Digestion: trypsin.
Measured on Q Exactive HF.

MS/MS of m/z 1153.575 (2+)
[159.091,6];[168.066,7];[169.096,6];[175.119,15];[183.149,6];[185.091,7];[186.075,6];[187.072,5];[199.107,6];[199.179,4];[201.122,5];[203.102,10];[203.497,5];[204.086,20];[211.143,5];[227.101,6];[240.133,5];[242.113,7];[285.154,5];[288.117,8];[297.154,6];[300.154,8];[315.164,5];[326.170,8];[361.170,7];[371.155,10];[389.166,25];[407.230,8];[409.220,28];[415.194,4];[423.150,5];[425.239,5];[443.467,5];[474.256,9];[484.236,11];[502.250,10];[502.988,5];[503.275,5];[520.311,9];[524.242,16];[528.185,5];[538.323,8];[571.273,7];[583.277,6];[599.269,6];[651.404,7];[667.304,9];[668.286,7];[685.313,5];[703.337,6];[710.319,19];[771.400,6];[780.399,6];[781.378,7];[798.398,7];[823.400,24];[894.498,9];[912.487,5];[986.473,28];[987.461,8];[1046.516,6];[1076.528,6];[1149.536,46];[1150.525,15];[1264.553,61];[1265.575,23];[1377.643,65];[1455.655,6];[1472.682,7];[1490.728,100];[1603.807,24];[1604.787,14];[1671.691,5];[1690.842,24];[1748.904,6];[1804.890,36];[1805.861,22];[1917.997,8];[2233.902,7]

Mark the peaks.
y1 +R 175.119, y3 +YA 409.220, y4 +D 524.242, y5 +W 710.319, y6 +L 823.400, y7 +Y 986.473, y8 +Y 1149.536, y9 +D 1264.553, y10 +L 1377.643, y11 +L 1490.728, y12 +I 1603.807, y13 +S 1690.842, y14 +N 1804.890, b2 +TT 203.102, b4 +GE 389.166, b5 +I 502.250, b2-H2O 185.091, b3-H2O 242.113, b4-H2O 371.155, b5-H2O 484.236, b6-NH3 599.269, b7-H2O 685.313, b8-H2O 798.398, a4 361.170, a5 474.256, int GE 187.072, int SI 201.122, int TGE 288.117, int INS-H2O 297.154, int GEI 300.154, int INS 315.164, int LWD 415.194, immonium W 159.091

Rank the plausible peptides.
TTGEINSILLDYYLWDYAR [secure, 99%]